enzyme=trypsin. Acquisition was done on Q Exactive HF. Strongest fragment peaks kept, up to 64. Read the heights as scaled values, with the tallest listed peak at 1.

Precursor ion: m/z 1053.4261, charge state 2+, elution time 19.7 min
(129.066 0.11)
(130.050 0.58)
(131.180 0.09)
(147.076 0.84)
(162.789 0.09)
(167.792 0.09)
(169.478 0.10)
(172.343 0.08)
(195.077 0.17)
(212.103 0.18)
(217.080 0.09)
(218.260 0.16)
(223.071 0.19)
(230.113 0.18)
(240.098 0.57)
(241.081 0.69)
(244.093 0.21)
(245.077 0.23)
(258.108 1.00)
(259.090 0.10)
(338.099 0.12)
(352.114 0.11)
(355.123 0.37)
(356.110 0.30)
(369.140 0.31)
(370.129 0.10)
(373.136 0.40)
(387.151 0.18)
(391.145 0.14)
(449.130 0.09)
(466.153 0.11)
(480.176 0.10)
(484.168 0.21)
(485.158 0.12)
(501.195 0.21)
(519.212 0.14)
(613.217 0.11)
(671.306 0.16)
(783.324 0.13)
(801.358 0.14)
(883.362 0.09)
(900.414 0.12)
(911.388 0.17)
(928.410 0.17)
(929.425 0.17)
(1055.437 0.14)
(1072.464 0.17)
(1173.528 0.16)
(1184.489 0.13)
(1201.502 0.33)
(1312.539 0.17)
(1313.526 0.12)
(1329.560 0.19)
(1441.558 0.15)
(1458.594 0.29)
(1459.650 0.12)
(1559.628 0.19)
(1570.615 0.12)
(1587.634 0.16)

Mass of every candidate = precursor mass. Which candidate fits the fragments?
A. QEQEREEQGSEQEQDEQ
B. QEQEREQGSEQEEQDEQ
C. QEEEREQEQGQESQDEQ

B, i.e. QEQEREQGSEQEEQDEQ. Matched b and y ions: 8 for A, 11 for B and 6 for C.

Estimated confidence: 98%
Interpreted peaks: 129.066 [y1-H2O] | 130.050 [y1-NH3] | 147.076 [y1] | 217.080 [int(SE)] | 230.113 [a2] | 240.098 [b2-H2O] | 241.081 [b2-NH3] | 244.093 [int(QD)] | 245.077 [int(DE)] | 258.108 [b2] | 259.090 [y2-NH3] | 369.140 [b3-NH3] | 373.136 [y3-H2O] | 387.151 [int(EQE)] | 391.145 [y3] | 501.195 [y4-H2O] | 519.212 [y4] | 671.306 [b5] | 783.324 [b6-NH3] | 900.414 [a7] | 911.388 [b7-NH3] | 928.410 [b7] | 1055.437 [b9-NH3] | 1072.464 [b9] | 1184.489 [b10-NH3] | 1201.502 [b10] | 1312.539 [b11-NH3] | 1329.560 [b11] | 1441.558 [b12-NH3] | 1458.594 [b12] | 1570.615 [b13-NH3] | 1587.634 [b13]